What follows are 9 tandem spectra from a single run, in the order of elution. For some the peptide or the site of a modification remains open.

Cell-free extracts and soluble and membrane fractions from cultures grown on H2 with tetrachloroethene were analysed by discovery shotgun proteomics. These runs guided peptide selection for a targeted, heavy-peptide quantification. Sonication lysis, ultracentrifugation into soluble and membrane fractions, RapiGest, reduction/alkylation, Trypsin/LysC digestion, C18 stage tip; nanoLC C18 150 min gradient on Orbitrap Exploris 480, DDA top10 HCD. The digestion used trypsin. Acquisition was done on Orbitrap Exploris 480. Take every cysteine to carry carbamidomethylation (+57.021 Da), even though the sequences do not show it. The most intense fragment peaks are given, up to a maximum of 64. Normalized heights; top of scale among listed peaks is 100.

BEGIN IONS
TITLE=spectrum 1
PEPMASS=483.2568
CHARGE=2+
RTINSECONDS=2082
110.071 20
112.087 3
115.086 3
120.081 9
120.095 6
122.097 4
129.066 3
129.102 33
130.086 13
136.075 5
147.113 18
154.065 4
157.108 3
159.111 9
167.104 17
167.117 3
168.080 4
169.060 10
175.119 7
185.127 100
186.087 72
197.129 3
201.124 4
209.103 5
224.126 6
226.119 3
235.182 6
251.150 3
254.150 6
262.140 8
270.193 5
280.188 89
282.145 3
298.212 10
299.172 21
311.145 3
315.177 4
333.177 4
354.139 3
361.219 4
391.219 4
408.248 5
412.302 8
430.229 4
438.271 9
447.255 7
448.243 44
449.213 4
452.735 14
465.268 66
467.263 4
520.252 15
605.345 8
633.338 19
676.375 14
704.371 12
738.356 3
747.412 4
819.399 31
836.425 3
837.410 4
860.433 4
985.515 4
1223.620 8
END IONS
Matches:
#1 RYEALADK	99%
Molecular formula: C42H68N12O14; Monoisotopic mass: 964.4978 Da; Precursor error: +1.3 ppm; Cleavages seen: 5 of 7; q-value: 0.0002; Neutral mass: 964.499 Da
Matched peaks:
- R-NH3 immonium, 112.087
- y1-H2O, 129.102
- y1-NH3, 130.086
- Y immonium, 136.075
- y1, 147.113
- y2, 262.140
- y3, 333.177
- b3, 449.213
- b4, 520.252
- a5, 605.345
- b5, 633.338
- a6, 676.375
- b6, 704.371
- b7, 819.399

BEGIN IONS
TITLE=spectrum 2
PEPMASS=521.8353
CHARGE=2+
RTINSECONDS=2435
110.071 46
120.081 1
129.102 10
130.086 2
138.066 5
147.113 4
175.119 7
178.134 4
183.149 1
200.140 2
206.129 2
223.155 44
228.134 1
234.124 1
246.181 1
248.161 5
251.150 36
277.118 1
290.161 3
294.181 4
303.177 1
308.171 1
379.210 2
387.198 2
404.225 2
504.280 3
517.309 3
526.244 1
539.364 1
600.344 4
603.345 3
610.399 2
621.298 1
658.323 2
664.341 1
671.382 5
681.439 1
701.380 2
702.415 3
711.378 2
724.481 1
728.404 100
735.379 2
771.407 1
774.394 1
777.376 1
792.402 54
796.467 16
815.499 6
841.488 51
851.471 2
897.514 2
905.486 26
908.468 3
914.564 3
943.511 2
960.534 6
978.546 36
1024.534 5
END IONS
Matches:
#1 KVIVVGAAASK	80%
#2 anything else	20%
Neutral mass: 1041.656 Da
Matched peaks:
- y1-H2O, 129.102
- y1-NH3, 130.086
- y1, 147.113
- y6, 504.280
- y7, 603.345
- y8, 702.415
- y9, 815.499
- y10, 914.564

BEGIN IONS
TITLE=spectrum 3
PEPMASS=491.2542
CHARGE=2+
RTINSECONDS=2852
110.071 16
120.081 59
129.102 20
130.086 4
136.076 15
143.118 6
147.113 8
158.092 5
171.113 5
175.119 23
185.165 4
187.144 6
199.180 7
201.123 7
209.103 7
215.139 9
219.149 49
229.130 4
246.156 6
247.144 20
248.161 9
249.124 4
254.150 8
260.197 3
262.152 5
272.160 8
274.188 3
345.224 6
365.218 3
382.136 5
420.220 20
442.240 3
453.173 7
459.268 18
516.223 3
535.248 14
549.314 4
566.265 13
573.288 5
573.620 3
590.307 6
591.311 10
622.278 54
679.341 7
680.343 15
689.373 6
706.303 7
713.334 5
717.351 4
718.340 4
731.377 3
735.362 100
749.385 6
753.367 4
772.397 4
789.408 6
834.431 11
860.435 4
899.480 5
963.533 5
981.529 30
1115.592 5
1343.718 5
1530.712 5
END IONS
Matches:
#1 FVISDSSAR	99%
Molecular formula: C42H68N12O15; Monoisotopic mass: 980.4927 Da; Precursor error: +1.2 ppm; Cleavages seen: 7 of 8; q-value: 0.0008; Neutral mass: 980.494 Da
Matched peaks:
- F immonium, 120.081
- y1-NH3, 158.092
- y1, 175.119
- internal IS, 201.123
- a2, 219.149
- y2, 246.156
- b2, 247.144
- y4, 420.220
- y5, 535.248
- y6, 622.278
- y7-H2O, 717.351
- b7-H2O, 718.340
- y7, 735.362
- y8, 834.431

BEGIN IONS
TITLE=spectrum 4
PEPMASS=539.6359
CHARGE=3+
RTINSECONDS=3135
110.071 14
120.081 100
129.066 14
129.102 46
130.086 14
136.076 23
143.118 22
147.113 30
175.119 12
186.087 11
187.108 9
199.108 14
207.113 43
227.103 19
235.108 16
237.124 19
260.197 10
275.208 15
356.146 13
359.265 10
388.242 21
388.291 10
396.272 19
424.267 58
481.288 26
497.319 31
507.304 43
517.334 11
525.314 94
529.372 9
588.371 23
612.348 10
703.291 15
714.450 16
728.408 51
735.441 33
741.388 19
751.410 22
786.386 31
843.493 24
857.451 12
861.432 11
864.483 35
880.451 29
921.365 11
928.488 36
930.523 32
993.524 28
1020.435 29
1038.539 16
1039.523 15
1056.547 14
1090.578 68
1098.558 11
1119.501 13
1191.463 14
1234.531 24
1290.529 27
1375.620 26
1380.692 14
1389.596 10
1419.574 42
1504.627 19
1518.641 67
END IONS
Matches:
#1 RGPLTPEEFAEIKK as its M+2 isotope	99%
Molecular formula: C73H119N19O22; Monoisotopic mass: 1613.8777 Da; Cleavages seen: 10 of 13; Neutral mass: 1615.886 Da (M+2 peak)
Matched peaks:
- F immonium, 120.081
- y1-H2O, 129.102
- y1-NH3, 130.086
- y1, 147.113
- y2, 275.208
- internal PEE, 356.146
- y3, 388.291
- a4, 396.272
- b4, 424.267
- a5, 497.319
- b5-H2O, 507.304
- y4, 517.334
- b5, 525.314
- y5, 588.371
- internal PEEFAE, 703.291
- y6, 735.441
- b7, 751.410
- y7, 864.483
- b8, 880.451
- y8, 993.524
- y9, 1090.578
- b10, 1098.558

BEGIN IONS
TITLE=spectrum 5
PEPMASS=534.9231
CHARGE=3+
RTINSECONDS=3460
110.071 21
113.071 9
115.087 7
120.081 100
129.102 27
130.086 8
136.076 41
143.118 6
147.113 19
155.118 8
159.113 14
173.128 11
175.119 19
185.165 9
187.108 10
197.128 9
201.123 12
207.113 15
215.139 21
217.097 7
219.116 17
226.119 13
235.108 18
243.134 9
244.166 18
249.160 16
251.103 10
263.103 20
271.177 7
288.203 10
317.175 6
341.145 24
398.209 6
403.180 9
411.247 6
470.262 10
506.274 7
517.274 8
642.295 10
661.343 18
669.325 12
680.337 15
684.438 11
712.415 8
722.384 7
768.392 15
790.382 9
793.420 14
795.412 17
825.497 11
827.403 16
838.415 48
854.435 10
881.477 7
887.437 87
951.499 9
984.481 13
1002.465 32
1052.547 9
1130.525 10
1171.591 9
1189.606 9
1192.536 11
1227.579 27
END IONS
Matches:
#1 FDIPQDPESYVHR	99%
Molecular formula: C72H103N19O23; Monoisotopic mass: 1601.7474 Da; Precursor error: +0.0 ppm; Cleavages seen: 9 of 12; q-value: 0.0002; Neutral mass: 1601.747 Da
Matched peaks:
- H immonium, 110.071
- F immonium, 120.081
- Y immonium, 136.076
- y1, 175.119
- internal PQ, 226.119
- a2, 235.108
- internal SY, 251.103
- b2, 263.103
- internal PQD, 341.145
- y3, 411.247
- y5, 661.343
- y6, 790.382
- y7, 887.437
- y8, 1002.465
- y9, 1130.525
- y10, 1227.579

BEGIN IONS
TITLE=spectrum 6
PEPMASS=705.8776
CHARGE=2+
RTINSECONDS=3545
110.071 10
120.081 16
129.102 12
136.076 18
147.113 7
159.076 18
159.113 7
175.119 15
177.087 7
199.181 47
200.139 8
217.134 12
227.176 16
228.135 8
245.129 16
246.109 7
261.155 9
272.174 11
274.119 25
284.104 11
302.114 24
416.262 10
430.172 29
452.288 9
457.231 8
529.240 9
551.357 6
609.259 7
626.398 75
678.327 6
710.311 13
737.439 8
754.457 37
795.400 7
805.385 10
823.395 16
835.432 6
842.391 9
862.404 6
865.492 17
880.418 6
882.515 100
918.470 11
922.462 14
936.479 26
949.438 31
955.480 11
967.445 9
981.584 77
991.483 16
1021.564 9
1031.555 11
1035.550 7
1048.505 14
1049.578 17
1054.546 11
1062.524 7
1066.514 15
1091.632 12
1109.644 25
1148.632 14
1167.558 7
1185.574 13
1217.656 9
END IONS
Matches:
#1 DWQVQQPILQR	99%
Molecular formula: C63H99N19O18; Monoisotopic mass: 1409.7415 Da; Precursor error: -0.6 ppm; Cleavages seen: 7 of 10; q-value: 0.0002; Neutral mass: 1409.741 Da
Matched peaks:
- y1, 175.119
- internal IL-CO, 199.181
- internal QV-CO, 200.139
- internal IL, 227.176
- internal QV, 228.135
- a2, 274.119
- b2-H2O, 284.104
- b2, 302.114
- y3, 416.262
- b3, 430.172
- internal QPIL, 452.288
- b4, 529.240
- y5, 626.398
- y6, 754.457
- y7-NH3, 865.492
- y7, 882.515
- y8, 981.584
- y9, 1109.644

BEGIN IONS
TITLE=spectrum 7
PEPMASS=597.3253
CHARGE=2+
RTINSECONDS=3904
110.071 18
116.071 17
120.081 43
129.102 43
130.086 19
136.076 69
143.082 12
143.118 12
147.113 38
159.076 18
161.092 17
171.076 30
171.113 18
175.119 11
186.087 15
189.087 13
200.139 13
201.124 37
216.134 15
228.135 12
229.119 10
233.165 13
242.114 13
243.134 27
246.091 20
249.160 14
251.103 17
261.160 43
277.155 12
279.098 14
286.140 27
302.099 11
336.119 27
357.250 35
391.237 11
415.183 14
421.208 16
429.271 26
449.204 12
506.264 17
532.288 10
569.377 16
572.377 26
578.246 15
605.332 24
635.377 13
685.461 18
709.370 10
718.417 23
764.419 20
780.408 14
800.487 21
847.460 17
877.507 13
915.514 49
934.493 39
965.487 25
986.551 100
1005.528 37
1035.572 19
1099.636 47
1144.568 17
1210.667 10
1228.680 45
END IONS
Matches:
#1 SAGTIEFLLDK	85%
#2 anything else	15%
Molecular formula: C54H88N12O18; Monoisotopic mass: 1192.6340 Da; Precursor error: +1.8 ppm; Cleavages seen: 5 of 10; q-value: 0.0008; Neutral mass: 1192.636 Da
Matched peaks:
- F immonium, 120.081
- y1-H2O, 129.102
- y1-NH3, 130.086
- y1, 147.113
- b2, 159.076
- y5, 635.377
- y6, 764.419
- y7, 877.507
- y9, 1035.572

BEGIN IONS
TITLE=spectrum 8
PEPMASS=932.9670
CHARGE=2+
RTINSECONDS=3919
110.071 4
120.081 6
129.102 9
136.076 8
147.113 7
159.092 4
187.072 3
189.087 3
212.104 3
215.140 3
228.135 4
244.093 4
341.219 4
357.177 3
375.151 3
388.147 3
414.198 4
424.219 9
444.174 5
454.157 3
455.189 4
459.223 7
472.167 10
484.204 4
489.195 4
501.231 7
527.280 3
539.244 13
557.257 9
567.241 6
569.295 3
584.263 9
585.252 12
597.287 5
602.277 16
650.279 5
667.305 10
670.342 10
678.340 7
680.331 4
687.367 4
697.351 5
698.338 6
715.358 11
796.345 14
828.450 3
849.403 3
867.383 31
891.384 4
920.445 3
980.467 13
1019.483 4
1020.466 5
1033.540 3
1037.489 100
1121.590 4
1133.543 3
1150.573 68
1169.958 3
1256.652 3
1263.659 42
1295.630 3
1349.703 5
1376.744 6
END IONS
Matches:
#1 TSGENLLIGIAEQDNYK	99%
Molecular formula: C80H129N21O30; Monoisotopic mass: 1863.9214 Da; Precursor error: -1.1 ppm; Cleavages seen: 13 of 16; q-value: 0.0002; Neutral mass: 1863.919 Da
Matched peaks:
- y1-H2O, 129.102
- Y immonium, 136.076
- y1, 147.113
- internal GE, 187.072
- b2, 189.087
- internal NL, 228.135
- internal EN, 244.093
- internal NLL, 341.219
- internal ENL, 357.177
- b4, 375.151
- internal SGEN, 388.147
- internal GENL, 414.198
- y3, 424.219
- internal AEQD, 444.174
- b5-NH3, 472.167
- b5, 489.195
- y4, 539.244
- b6-H2O, 584.263
- b6-NH3, 585.252
- b6, 602.277
- y5-NH3, 650.279
- y5, 667.305
- a7, 687.367
- b7-H2O, 697.351
- b7-NH3, 698.338
- b7, 715.358
- y6, 796.345
- b8, 828.450
- y7, 867.383
- y8, 980.467
- y9-H2O, 1019.483
- y9-NH3, 1020.466
- y9, 1037.489
- y10-NH3, 1133.543
- y10, 1150.573
- y11, 1263.659
- y12, 1376.744

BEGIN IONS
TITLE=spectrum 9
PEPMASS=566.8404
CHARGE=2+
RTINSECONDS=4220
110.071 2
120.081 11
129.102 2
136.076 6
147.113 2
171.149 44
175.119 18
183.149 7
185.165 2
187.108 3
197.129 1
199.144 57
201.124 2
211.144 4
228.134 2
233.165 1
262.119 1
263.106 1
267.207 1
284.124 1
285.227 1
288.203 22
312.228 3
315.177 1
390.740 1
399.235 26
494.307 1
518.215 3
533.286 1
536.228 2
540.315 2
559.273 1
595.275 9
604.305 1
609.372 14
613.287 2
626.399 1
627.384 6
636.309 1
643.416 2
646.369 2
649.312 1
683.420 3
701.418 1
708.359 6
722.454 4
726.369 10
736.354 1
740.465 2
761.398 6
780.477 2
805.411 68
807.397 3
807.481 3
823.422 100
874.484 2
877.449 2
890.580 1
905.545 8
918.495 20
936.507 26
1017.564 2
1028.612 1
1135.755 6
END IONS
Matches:
#1 NIVYLELLR	30%
#2 anything else	70%
Neutral mass: 1131.666 Da
Matched peaks:
- Y immonium, 136.076
- y1, 175.119
- b2, 228.134
- y2, 288.203
- y5, 643.416
- y7, 905.545